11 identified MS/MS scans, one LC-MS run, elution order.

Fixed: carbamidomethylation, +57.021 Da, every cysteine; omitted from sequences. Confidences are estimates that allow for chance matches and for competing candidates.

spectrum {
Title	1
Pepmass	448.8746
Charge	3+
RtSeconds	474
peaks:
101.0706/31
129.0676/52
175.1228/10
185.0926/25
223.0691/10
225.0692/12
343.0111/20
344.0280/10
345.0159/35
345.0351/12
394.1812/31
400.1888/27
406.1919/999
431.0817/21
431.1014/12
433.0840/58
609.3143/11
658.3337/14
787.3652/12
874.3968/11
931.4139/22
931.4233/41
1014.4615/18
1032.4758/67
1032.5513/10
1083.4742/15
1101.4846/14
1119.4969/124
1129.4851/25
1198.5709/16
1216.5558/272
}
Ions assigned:
- y6, 658.3337
- y7, 787.3652
- y7++, 394.1812
- y8, 874.3968
- y9, 931.4233
- y10, 1032.4758
- y11, 1119.4969
- y12, 1216.5558
- y12+++, 406.1919
- b2, 129.0676
- y10-H2O, 1014.4615
- y11-H2O, 1101.4846
- a2, 101.0706
Candidate: GAPSTGSESSHATR
Confidence: 0.99
Theoretical neutral mass: 1343.6066 Da | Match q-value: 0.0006 | Order not fixed by the main ion series: G1-A2, S9-R14

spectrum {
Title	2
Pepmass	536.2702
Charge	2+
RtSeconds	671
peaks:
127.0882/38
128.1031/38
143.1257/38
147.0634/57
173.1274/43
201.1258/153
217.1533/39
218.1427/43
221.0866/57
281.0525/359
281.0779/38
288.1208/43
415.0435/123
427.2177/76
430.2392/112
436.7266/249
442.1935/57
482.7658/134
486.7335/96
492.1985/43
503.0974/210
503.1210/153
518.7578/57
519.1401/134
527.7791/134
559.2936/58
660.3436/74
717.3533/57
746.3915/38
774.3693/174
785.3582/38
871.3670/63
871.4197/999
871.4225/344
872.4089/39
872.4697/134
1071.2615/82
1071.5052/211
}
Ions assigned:
- y4, 430.2392
- y5, 559.2936
- y6, 660.3436
- y7, 717.3533
- y8, 774.3693
- y9, 871.4225
- y10++, 486.7335
- b2, 201.1258
- y9-H2O++, 427.2177
- a2, 173.1274
- int GTE, 288.1208
- int PGGTE, 442.1935
Candidate: VTPGGTEPSAR
Confidence: 0.99
Theoretical neutral mass: 1070.5356 Da | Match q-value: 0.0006 | Order not fixed by the main ion series: P8-R11

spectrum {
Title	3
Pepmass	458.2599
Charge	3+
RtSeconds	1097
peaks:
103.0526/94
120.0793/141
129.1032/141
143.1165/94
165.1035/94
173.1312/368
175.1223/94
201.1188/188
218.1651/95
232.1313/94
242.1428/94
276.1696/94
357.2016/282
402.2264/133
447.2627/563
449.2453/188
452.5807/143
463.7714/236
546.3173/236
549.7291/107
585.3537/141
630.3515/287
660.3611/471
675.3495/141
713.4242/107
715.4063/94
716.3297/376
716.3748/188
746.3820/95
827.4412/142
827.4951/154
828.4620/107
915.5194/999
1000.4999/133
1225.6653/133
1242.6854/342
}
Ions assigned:
- y4, 447.2627
- y5, 546.3173
- y6, 660.3611
- y11++, 630.3515
- b5, 585.3537
- b6++, 357.2016
- b7, 827.4412
- b8++, 463.7714
- y1-H2O, 129.1032
- prec-NH3+++, 452.5807
- Imm-F, 120.0793
Candidate: LARPFQNVTQAK
Confidence: 0.90
Theoretical neutral mass: 1371.7623 Da | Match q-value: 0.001 | Order not fixed by the main ion series: A2-F5, T9-K12

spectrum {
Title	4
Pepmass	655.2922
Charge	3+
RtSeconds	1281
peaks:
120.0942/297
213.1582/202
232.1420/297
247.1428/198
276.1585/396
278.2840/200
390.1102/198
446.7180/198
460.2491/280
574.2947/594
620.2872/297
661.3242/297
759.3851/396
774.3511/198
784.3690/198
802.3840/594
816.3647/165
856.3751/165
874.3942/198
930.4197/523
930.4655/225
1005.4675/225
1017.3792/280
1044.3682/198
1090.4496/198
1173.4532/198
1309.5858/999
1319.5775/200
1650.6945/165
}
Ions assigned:
- y2, 232.1420
- y4, 460.2491
- y5, 574.2947
- y7, 759.3851
- y8, 874.3942
- b6, 802.3840
- b7, 930.4197
- b8, 1090.4496
- y8-H2O, 856.3751
- b6-H2O, 784.3690
- int CDN, 390.1102
Candidate: KFYESFQCDNANDIGR
Confidence: 0.90
Theoretical neutral mass: 1962.8530 Da | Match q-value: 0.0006 | Order not fixed by the main ion series: K1-F6, N10-A11, D13-I14, G15-R16

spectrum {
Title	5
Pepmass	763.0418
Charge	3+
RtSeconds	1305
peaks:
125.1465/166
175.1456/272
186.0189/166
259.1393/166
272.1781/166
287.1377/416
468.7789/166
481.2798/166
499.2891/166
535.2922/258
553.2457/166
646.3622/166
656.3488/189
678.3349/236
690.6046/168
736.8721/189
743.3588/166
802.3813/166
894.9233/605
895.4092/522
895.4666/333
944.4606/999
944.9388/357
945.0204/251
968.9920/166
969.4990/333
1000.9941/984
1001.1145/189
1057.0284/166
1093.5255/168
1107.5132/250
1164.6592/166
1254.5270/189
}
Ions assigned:
- y9, 1107.5132
- y10, 1254.5270
- y13++, 802.3813
- y15++, 894.9233
- y16++, 944.4606
- y17++, 1000.9941
- y19++, 1093.5255
- b3, 287.1377
- b5, 499.2891
- b5-H2O, 481.2798
- a3, 259.1393
Candidate: TGQIVGQLHVM(ox)ATEM(ox)NQEIR
Confidence: 0.90
Theoretical neutral mass: 2286.1097 Da | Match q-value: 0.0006 | Order not fixed by the main ion series: G2-Q3, G6-Q7, L8-V10, A12-R20

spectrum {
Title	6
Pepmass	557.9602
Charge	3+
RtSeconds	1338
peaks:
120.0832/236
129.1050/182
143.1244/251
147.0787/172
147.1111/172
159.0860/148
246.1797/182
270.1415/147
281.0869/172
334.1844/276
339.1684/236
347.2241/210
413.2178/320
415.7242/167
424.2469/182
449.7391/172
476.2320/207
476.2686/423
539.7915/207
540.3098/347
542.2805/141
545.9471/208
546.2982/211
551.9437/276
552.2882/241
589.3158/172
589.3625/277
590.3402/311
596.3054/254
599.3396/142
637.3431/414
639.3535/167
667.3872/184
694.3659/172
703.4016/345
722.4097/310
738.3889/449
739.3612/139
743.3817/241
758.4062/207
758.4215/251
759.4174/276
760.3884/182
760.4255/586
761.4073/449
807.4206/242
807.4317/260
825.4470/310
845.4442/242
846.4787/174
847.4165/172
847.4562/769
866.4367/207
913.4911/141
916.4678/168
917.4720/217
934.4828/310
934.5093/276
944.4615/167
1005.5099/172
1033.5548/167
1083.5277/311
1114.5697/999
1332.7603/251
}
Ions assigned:
- y1, 147.1111
- y2, 246.1797
- y3, 347.2241
- y4, 476.2686
- y5, 589.3625
- y6, 703.4016
- y7, 760.4255
- y8, 847.4562
- y9, 934.4828
- y10, 1005.5099
- b6++, 334.1844
- b7, 738.3889
- b8++, 413.2178
- b11, 1083.5277
- y7-NH3, 743.3817
- y8-NH3++, 415.7242
- y9-H2O, 916.4678
- y9-NH3, 917.4720
- b8-H2O, 807.4206
- b10-H2O++, 476.2320
- prec-NH3+++, 552.2882
- int PLHFAA, 637.3431
- Imm-F, 120.0832
Candidate: TPLHFAASSGNLETVK
Confidence: 0.99
Theoretical neutral mass: 1670.8628 Da | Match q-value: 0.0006 | Order not fixed by the main ion series: T1-A6

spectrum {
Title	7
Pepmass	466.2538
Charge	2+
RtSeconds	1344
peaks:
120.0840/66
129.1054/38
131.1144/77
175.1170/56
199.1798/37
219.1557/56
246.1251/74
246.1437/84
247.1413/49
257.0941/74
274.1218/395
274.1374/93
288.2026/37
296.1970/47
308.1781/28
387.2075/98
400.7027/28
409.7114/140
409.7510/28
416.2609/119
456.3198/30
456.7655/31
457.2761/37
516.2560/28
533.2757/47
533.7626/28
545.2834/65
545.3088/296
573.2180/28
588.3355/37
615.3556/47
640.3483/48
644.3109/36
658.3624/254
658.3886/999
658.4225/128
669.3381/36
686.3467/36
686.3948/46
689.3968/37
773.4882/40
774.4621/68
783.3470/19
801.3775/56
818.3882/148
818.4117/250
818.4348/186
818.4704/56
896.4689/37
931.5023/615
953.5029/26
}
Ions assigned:
- y1, 175.1170
- y2, 288.2026
- y3, 416.2609
- y4, 545.3088
- y5, 658.3886
- y6, 818.4117
- y6++, 409.7114
- b2, 274.1218
- b3, 387.2075
- b4, 516.2560
- b5, 644.3109
- y6-NH3, 801.3775
- y6-H2O++, 400.7027
- a2, 246.1251
- prec, 931.5023
Candidate: LCLEQIR
Confidence: 0.99
Theoretical neutral mass: 930.4957 Da | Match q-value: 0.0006 | Order not fixed by the main ion series: none

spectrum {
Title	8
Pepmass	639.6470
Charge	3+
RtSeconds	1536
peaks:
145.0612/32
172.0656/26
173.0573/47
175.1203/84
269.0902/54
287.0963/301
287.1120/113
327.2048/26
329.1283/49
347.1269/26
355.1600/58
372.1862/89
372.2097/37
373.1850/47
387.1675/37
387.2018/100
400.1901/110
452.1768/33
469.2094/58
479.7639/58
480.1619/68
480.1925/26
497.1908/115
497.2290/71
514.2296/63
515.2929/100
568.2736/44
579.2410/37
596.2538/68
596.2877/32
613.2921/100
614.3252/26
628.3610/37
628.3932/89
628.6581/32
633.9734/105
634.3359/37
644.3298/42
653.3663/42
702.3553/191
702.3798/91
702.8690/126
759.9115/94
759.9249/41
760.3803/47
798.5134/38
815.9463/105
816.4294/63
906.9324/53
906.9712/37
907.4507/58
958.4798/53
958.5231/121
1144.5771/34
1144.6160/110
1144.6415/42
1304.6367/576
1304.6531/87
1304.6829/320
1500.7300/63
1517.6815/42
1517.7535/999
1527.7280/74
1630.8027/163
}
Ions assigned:
- y1, 175.1203
- y3, 387.2018
- y4, 515.2929
- y5, 628.3932
- y8, 958.5231
- y8++, 479.7639
- y10, 1144.6160
- y11, 1304.6531
- y12++, 702.3553
- y13, 1517.7535
- b2, 173.0573
- b3, 287.0963
- b4, 400.1901
- b5, 514.2296
- b6, 613.2921
- y11-NH3++, 644.3298
- y13-NH3, 1500.7300
- b3-H2O, 269.0902
- b5-NH3, 497.1908
- a2, 145.0612
- prec-NH3+++, 633.9734
- int INV, 327.2048
Candidate: DGNINVCSVCGIIKPDR
Confidence: 0.99
Theoretical neutral mass: 1915.9244 Da | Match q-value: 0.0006 | Order not fixed by the main ion series: D1-G2, S8-V9, C10-I12, P15-D16

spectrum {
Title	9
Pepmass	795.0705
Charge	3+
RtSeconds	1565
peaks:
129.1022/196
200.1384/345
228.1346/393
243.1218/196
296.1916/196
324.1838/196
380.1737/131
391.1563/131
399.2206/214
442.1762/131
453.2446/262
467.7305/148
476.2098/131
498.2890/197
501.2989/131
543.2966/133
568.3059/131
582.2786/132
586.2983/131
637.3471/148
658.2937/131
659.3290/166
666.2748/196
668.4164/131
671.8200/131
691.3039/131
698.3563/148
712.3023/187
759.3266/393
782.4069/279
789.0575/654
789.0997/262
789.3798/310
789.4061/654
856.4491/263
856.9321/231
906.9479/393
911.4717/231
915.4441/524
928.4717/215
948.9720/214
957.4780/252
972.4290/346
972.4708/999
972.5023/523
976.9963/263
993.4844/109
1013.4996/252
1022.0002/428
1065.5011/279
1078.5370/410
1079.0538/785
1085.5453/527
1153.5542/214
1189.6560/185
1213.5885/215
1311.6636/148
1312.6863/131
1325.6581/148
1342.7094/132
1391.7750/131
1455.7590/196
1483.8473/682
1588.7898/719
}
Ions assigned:
- y8, 915.4441
- y9, 972.4708
- y10, 1085.5453
- y11, 1213.5885
- y12++, 671.8200
- y13, 1455.7590
- y17++, 906.9479
- y18++, 957.4780
- y19++, 1022.0002
- y20++, 1078.5370
- b2, 228.1346
- b9, 928.4717
- y18-NH3++, 948.9720
- y19-NH3++, 1013.4996
- b8-H2O, 782.4069
- b11-NH3, 1153.5542
- a2, 200.1384
- prec-H2O+++, 789.0575
- prec-NH3+++, 789.4061
Candidate: QVIETTGAQLEQLGGVTCVHSR
Confidence: 0.90
Theoretical neutral mass: 2382.1962 Da | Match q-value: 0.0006 | Order not fixed by the main ion series: Q1-V2, T6-Q9, G15-R22

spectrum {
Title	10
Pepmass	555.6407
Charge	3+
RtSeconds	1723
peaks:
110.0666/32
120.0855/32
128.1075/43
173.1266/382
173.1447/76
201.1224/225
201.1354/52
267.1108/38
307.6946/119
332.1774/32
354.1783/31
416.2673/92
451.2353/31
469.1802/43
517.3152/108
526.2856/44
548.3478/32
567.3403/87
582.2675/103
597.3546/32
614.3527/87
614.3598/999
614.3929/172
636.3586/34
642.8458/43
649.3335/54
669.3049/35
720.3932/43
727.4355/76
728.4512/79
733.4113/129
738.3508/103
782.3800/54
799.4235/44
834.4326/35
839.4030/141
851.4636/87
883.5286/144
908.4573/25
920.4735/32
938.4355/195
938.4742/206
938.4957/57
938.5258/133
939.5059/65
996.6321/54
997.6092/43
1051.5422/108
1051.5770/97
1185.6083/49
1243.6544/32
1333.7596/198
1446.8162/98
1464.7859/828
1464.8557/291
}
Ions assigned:
- y3, 416.2673
- y4, 517.3152
- y5, 614.3598
- y6, 727.4355
- y8, 883.5286
- y9, 996.6321
- y10++, 567.3403
- y12, 1333.7596
- y13, 1464.7859
- b2, 201.1224
- b6, 669.3049
- b7, 782.3800
- b8, 839.4030
- b9, 938.4742
- b10, 1051.5770
- b10++, 526.2856
- y13-H2O, 1446.8162
- b9-H2O, 920.4735
- a2, 173.1266
Candidate: SLMAEHLGVLPTLQR
Confidence: 0.99
Theoretical neutral mass: 1663.9080 Da | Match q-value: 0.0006 | Order not fixed by the main ion series: S1-L2, A4-E5, L13-R15

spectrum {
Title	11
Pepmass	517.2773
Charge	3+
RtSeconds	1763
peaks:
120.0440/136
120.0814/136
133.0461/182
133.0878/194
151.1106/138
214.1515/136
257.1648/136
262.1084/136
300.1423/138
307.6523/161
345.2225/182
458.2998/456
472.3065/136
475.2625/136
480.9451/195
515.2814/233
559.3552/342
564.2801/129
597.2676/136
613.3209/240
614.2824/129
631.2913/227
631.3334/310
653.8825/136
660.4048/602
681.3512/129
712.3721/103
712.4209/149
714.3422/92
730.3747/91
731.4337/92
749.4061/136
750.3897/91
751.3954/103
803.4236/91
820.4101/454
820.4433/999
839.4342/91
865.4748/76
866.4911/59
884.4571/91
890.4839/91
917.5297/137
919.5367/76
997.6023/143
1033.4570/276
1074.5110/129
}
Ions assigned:
- y3, 345.2225
- y4, 458.2998
- y5, 559.3552
- y6, 660.4048
- y7, 820.4433
- b6, 730.3747
- y7-NH3, 803.4236
- y9-H2O++, 515.2814
- b5-H2O, 613.3209
- b5-NH3, 614.2824
- b6-H2O, 712.3721
- b9-H2O, 1074.5110
- a2, 214.1515
- Imm-F, 120.0814
Candidate: QLFNQVCTTIGLR
Confidence: 0.90
Theoretical neutral mass: 1548.8082 Da | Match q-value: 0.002 | Order not fixed by the main ion series: Q1-V6, G11-R13

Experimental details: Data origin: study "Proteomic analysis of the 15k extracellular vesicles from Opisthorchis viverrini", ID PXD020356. The sample was taken from Opisthorchis viverrini. Recorded for this sample: material: extracellular vesicles pelleting at 15,000 g (microvesicles); extract: EV cargo (luminal) proteins. Proteins were digested with trypsin. Analysis was carried out on TripleTOF 6600.